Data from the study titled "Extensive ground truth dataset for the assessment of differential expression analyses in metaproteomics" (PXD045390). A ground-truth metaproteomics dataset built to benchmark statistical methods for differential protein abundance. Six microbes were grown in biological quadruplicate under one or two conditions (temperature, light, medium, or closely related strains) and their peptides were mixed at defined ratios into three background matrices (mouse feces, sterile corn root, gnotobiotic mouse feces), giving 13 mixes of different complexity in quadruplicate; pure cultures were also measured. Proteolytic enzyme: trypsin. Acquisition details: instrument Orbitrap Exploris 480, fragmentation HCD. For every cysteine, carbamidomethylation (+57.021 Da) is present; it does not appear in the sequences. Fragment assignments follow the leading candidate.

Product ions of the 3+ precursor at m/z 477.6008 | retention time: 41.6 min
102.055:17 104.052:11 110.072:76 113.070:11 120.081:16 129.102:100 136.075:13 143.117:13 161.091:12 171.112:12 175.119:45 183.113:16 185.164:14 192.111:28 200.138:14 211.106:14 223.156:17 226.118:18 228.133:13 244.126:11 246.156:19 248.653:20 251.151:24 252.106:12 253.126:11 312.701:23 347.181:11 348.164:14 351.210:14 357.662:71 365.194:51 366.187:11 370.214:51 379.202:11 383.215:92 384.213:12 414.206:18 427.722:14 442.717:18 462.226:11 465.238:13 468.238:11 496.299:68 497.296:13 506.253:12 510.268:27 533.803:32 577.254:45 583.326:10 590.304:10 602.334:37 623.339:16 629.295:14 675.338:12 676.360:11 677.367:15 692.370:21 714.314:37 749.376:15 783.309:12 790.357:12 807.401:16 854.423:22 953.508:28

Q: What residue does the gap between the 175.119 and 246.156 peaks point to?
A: The gap is 71.037, which matches alanine (A), residue mass 71.037.

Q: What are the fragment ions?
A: 175.119 is y1 | 246.156 is y2 | 383.215 is y3 | 192.111 is y3++ | 496.299 is y4 | 248.653 is y4++ | 312.701 is y5++ | 370.214 is y6++ | 953.508 is y8 | 533.803 is y9++ | 602.334 is y10++ | 228.133 is b2 | 365.194 is b3 | 692.370 is b6 | 807.401 is b7 | 366.187 is y3-NH3 | 211.106 is b2-NH3 | 347.181 is b3-H2O | 348.164 is b3-NH3 | 200.138 is a2 | 223.156 is HL-CO internal | 251.151 is HL internal | 110.072 is immonium H

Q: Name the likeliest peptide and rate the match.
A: LNHLVDDKIHAR
Confidence: 99%

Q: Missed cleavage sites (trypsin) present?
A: Number missed: 1, directly after K8.

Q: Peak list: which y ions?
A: y1, y2, y3, y4, y5, y6, y8, y9 and y10.

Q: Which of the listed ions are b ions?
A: b2, b3, b6 and b7.